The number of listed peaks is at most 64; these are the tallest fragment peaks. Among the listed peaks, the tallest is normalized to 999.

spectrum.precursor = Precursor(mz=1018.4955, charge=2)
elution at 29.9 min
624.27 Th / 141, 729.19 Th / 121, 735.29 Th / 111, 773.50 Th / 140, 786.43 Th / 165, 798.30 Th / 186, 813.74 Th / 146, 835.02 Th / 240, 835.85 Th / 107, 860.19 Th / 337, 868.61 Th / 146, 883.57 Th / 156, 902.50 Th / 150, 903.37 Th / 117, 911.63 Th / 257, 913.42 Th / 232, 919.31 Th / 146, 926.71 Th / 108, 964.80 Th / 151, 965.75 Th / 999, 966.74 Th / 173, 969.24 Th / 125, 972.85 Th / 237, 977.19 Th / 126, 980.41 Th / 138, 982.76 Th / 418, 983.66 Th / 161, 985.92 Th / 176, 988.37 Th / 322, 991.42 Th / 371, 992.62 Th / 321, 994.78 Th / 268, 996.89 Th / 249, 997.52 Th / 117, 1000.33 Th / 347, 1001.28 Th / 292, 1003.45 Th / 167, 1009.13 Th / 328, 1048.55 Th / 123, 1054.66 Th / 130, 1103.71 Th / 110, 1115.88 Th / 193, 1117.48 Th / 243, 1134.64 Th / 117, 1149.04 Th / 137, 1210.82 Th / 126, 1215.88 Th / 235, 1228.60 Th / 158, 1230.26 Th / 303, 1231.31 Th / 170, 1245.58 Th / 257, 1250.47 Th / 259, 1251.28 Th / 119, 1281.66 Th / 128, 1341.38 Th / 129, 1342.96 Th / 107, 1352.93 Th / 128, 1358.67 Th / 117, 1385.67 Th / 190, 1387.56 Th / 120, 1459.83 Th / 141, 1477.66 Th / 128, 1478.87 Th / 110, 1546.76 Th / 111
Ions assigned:
y8	860.19
y18^2	911.63
y9-18	913.42
b9	919.31
y10	988.37
p-18^2	1009.13
b10	1048.55
y11	1117.48
y12	1245.58
y13	1358.67
y14	1459.83
y15	1546.76
Rank 1: DVSSTSTLQEGASNVLNADK (fairly confident, 90%)
Modified residues: none
Formula: C82H138N24O36
Precursor mass error: +2.9 ppm
Explained intensity: 21%
Backbone bonds with an ion: 8 of 19
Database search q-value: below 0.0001
Measured neutral mass: 2034.976 Da
Residues whose order the peaks leave open: D1-V2, S3-T5, G11-A12, S13-K20

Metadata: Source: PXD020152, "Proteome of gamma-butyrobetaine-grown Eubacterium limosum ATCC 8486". Sample from Eubacterium limosum. Sample details: strain: ATCC 8486; genome: CP019962.1; material: cells; treatment: gamma-butyrobetaine as growth substrate; dose: 50 mM; medium: defined anaerobic low salt medium. The peptides result from digestion with trypsin. The instrument used was Orbitrap Fusion. Low-resolution MS/MS; allow 0.5 m/z on fragment masses.